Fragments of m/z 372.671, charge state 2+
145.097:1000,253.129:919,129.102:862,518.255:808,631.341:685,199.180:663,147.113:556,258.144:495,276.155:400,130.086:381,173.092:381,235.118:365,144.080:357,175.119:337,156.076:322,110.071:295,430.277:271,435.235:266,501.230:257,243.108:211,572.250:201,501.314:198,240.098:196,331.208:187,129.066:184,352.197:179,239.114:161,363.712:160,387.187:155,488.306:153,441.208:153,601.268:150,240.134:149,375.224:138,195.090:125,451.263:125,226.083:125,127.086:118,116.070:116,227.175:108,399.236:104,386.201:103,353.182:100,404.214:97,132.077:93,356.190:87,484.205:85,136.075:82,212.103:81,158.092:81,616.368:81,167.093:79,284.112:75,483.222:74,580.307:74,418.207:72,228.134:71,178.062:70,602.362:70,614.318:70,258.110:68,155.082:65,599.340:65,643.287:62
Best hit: TAMSTPH
Match probability: 98%
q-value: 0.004 | Termini: one end was not made by the enzyme
Annotation:
imm H: 110.071
a2: 145.097
b2-H2O: 155.082
y1: 156.076
b2: 173.092
y4-H2O²⁺: 212.103
y2-H2O: 235.118
y2: 253.129
y4: 441.208
y5: 572.250
y6: 643.287

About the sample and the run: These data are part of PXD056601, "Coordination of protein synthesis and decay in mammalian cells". This one is from Mus musculus. Cleavage enzyme: trypsin. How were the spectra acquired? On Orbitrap Exploris 480, using HCD.